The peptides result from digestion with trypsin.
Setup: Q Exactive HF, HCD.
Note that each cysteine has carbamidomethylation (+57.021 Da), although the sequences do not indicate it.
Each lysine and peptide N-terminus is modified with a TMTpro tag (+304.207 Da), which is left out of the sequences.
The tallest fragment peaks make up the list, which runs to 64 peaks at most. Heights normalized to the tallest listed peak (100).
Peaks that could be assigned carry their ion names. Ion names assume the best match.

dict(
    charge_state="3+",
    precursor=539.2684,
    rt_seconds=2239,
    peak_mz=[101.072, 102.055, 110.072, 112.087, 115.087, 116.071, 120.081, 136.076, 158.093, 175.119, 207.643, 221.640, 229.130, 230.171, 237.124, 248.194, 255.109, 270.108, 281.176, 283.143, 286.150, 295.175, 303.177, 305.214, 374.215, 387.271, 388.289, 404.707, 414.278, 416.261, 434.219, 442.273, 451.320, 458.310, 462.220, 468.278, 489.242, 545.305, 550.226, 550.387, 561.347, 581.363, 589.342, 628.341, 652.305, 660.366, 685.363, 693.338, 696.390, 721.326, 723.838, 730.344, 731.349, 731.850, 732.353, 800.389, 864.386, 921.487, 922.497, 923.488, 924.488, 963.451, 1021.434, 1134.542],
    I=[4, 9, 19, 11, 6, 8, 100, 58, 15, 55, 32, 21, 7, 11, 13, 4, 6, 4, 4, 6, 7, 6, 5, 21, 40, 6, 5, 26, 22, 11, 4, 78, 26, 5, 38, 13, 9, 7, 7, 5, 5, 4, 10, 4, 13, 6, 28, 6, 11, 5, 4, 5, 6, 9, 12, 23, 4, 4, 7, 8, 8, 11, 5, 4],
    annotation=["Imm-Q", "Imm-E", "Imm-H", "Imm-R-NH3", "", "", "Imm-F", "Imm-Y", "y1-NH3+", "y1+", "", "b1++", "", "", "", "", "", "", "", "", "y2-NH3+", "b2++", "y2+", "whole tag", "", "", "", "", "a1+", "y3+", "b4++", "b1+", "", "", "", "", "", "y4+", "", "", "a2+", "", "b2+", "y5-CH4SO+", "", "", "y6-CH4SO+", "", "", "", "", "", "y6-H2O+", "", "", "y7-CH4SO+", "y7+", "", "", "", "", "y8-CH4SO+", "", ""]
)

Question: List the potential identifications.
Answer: HFYDGM[+15.9949]EIQR - high, 99%

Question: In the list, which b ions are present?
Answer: b1, b2 and b4.

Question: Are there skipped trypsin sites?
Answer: None present.